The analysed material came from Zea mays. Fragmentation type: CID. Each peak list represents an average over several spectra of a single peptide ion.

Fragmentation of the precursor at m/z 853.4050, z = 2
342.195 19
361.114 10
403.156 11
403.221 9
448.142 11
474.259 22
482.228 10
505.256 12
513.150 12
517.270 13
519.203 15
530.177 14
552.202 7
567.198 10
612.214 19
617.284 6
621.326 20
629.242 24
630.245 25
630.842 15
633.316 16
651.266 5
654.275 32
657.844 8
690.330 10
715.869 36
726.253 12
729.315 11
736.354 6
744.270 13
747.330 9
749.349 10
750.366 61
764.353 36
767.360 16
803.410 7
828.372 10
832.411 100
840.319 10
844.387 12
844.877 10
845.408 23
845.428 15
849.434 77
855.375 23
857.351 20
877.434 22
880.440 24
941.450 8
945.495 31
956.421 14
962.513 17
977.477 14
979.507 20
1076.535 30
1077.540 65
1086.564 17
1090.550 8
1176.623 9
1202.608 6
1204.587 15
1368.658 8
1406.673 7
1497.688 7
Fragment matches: {"internal-IVE": 342.195, "y3": 403.221, "y4": 474.259, "b5-NH3": 513.150, "b5": 530.177, "b6-NH3": 612.214, "y5": 621.326, "b6": 629.242, "b7-H2O": 726.253, "b7": 744.270, "y6": 750.366, "y7-NH3": 832.411, "b8-NH3": 840.319, "p-H2O(2+)": 844.387, "p-NH3(2+)": 844.877, "y7": 849.434, "b8": 857.351, "y8-NH3": 945.495, "b9": 956.421, "y8": 962.513, "y9": 1077.540, "y10": 1176.623, "y12": 1406.673}
Suggested sequence: GNQDDVDIVEFALDR
Assignment confidence: near certain, 99%
Theoretical neutral mass: 1704.7955 Da
Matched intensity: 50%
Bond coverage: 9 of 14
Order not fixed by the main ion series: G1-Q3, L13-R15